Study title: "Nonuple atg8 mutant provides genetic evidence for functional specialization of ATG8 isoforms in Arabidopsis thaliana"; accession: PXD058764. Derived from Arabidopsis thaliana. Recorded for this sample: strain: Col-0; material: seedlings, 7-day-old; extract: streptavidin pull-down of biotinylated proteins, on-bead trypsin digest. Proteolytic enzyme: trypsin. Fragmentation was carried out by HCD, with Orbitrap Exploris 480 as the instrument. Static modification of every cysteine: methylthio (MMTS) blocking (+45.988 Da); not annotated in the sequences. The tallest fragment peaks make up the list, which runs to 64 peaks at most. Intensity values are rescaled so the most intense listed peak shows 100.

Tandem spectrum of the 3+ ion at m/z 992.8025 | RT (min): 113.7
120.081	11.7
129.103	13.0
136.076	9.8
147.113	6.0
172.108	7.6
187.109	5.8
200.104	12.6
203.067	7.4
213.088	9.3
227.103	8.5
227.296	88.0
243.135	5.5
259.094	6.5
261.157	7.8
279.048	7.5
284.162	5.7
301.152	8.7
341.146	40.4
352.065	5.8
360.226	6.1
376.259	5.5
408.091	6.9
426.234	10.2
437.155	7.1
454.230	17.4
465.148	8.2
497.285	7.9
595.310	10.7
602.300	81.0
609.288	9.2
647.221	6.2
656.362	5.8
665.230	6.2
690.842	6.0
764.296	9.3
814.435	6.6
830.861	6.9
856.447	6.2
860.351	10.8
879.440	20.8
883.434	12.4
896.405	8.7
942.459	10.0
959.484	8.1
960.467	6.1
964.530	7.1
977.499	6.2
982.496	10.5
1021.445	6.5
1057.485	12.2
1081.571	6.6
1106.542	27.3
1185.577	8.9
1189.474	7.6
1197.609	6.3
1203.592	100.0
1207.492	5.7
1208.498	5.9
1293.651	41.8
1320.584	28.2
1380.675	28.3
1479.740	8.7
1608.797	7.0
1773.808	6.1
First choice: QATLETLGYLCEEVSPDVVEQEHVNK, near certain
Modified residues: only the fixed ones
Elemental formula: C127H202N32O46S2
Monoisotopic mass: 2975.3892 Da
Precursor mass error: -1.2 ppm
Intensity explained: 27%
Backbone bonds with an ion: 15 of 25
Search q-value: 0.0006
Residues whose order the peaks leave open: Q1-A2, L4-G8, L10-E12, P16-D17, E20-E22
Annotation: 147.11: y1; 261.16: y2; 360.23: y3; 497.29: y4; 883.43: y7; 982.50: y8; 1081.57: y9; 1293.65: y11; 1380.68: y12; 690.84: y12(2+); 1479.74: y13; 1608.80: y14; 200.10: b2; 301.15: b3; 814.44: b8; 977.50: b9; 129.10: y1-H2O; 959.48: b9-H2O; 960.47: b9-NH3; 172.11: a2; 284.16: internal VSP; 408.09: internal CEE; 136.08: Y immonium